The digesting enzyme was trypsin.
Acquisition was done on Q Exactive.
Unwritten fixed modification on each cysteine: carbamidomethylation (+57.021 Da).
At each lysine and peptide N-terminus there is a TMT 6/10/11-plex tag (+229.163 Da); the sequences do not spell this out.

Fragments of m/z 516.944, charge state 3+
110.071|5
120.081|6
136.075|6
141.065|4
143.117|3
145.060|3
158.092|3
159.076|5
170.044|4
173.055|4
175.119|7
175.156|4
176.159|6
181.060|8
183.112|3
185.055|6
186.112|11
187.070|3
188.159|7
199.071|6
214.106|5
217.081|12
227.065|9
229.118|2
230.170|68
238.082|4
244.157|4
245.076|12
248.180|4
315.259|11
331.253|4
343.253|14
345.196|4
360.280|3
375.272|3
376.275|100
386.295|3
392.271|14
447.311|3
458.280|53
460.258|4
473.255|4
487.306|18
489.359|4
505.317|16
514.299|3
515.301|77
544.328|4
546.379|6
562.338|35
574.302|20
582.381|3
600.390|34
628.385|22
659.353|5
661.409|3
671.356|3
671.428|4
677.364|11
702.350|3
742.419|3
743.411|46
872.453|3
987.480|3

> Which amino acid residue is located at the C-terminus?
K, lysine.

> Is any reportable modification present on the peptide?
Nope.

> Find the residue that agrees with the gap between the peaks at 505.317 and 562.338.
That is a gap of 57.021, so it matches glycine (G) (residue mass 57.021).

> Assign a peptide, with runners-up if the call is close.
LDGLDEDGEK 0.99

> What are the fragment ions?
145.060 internal DG-CO; 159.076 internal GE-CO; 173.055 internal DG; 187.070 internal GE; 217.081 internal DE-CO; 227.065 internal DE-H2O; 229.118 internal LD; 230.170 intact tag; 244.157 y(2)-H2O 2+; 245.076 internal DE; 315.259 a(1); 343.253 b(1); 376.275 y(1); 458.280 b(2); 487.306 a(3); 505.317 y(2); 515.301 b(3); 544.328 y(3)-H2O; 562.338 y(3); 600.390 a(4); 628.385 b(4); 659.353 y(4)-H2O; 677.364 y(4); 743.411 b(5); 872.453 b(6); 987.480 b(7)

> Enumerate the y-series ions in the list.
y1, y2, y3 and y4.

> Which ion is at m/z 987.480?
m/z 987.480 is b(7): the first 7 residues (LDGLDED), charge 1+.